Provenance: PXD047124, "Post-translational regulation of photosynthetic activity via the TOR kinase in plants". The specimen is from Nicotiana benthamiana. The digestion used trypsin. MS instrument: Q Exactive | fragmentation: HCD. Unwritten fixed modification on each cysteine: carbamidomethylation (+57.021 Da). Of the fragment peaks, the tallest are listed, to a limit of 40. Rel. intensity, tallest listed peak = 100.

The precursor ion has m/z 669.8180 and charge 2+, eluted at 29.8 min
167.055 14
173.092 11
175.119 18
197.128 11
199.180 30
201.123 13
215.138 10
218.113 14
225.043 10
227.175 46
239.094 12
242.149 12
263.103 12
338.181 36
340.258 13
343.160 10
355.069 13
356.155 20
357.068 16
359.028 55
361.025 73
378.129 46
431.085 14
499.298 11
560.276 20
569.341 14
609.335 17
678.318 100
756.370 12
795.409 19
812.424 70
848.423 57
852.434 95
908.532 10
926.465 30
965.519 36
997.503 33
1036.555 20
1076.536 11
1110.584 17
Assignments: {"y1 +R": 175.119, "y2 +Y": 338.181, "y5 +PQD": 678.318, "y7 +GI": 848.423, "y9 +DI": 1076.536, "b2 +FD": 263.103, "b3 +D": 378.129}
Peptide: FDDIGIPQDYR (0.99)
Modifications: none | Monoisotopic mass: 1337.6252 Da | Precursor error: -2.8 ppm | Bond coverage: 6 of 10 | Measured neutral mass: 1337.621 Da | Peptide ends: one end was not made by the enzyme